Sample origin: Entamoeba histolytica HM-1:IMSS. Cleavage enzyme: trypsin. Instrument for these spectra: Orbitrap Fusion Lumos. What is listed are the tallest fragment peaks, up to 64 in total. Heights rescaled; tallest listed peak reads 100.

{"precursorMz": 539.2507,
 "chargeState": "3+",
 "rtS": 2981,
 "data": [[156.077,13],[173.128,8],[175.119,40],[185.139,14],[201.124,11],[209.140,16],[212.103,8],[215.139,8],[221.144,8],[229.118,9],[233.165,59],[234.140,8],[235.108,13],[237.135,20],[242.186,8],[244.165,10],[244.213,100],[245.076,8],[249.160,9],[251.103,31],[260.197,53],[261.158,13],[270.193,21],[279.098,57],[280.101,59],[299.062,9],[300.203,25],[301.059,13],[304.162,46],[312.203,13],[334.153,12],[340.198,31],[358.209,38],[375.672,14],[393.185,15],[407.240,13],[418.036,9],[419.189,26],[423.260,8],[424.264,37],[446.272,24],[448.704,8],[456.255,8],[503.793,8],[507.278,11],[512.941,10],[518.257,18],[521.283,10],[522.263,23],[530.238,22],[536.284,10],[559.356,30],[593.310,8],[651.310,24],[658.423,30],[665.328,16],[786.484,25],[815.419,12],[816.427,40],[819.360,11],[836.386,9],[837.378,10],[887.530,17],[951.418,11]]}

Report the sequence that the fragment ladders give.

The precursor ion at m/z 539.2507 carries charge 3+, so its neutral mass is 1614.730 Da.

y series, C-terminal residue first, counted from water plus a proton (19.018):
y1 175.119: +156.101 = R
y2 304.162: +129.043 = E
y3 419.189: +115.027 = D
y4 518.257: +99.068 = V
y5 665.328: +147.071 = F
y7 836.386: +171.058 = maybe G + N; order not shown
Mass difference, last y ion to MH+: 779.35 = an unresolved gap

b series, reading in from the N-terminus, initial value a proton (1.007):
b2 237.135: +236.128 = maybe H + V; order not shown
b4 407.240: +170.105 = maybe A + V, or G + L/I; order not shown
b5 536.284: +129.044 = E
b6 651.310: +115.026 = D
b? 837.378: +186.068 = maybe W, or A + D, or E + G; order not shown
b? 951.418: +114.040 = N

Between the cleavages of b 651.310 and y 836.386, by the precursor mass: 129.05 = E
Between the cleavages of b 837.378 and y 836.386, by the precursor mass: 57.02 = G

These singly charged ions give only part of the sequence: (236.128 Da)(170.105 Da)EDEGNFVDER.

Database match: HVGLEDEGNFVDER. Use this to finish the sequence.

The gap of 236.128 is HV, calculated 236.127.
The gap of 170.105 is GL, calculated 170.106.
Calculated mass 1614.727 Da; observed 1614.730 Da.

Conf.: confident, 99%
Annotation: y1 175.119; y2 304.162; y3 419.189; y4 518.257; y5 665.328; y7 836.386; b2 237.135; b4 407.240; b5 536.284; b6 651.310; b8 837.378; b9 951.418; b8-H2O 819.360; a2 209.140